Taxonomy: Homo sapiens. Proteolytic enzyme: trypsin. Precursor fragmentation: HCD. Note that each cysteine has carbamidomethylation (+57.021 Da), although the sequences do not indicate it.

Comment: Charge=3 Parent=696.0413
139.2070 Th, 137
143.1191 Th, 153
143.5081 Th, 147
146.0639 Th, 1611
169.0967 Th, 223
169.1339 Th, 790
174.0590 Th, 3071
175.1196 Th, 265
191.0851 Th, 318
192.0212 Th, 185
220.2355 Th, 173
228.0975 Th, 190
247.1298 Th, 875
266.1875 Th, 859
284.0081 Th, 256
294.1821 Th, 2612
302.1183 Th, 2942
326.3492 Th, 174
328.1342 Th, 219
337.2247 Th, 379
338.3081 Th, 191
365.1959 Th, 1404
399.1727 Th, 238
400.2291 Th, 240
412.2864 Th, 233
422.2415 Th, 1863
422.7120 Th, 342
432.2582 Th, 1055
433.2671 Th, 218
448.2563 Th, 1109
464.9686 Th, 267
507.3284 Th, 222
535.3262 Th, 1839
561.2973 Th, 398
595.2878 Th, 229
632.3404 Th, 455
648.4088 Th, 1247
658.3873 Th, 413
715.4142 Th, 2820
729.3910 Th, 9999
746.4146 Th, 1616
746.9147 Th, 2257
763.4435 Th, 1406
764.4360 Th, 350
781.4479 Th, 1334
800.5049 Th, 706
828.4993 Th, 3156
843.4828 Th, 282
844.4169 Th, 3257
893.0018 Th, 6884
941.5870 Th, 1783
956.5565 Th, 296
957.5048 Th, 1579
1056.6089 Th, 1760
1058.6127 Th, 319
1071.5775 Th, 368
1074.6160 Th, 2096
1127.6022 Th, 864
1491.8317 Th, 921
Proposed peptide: [Acetyl]-MQPPVPGPLGLLDPAEGLSR
Match probability: 99%
Other contenders: nothing close
Mods: acetylation on the N-terminus | Calculated mass: 2085.0929 Da | Error: +4.4 ppm | Explained intensity: 66% | Taxon: Homo sapiens | Neutral mass: 2085.102 Da
Matched peaks: 175.1196 (y1+) | 432.2582 (y4+) | 561.2973 (y5+) | 632.3404 (y6+) | 729.3910 (y7+) | 365.1959 (y7++) | 844.4169 (y8+) | 422.7120 (y8++) | 957.5048 (y9+) | 1127.6022 (y11+) | 1491.8317 (y15+) | 746.4146 (y15++) | 893.0018 (y18++) | 174.0590 (b1+) | 302.1183 (b2+) | 399.1727 (b3+) | 595.2878 (b5+) | 146.0639 (a1+) | 169.0967 (internal-PA) | 294.1821 (internal-PPV) | 422.2415 (internal-QPPV) | 448.2563 (internal-PPVPG) | 535.3262 (internal-PGPLGL) | 746.9147 (y15++ isotope)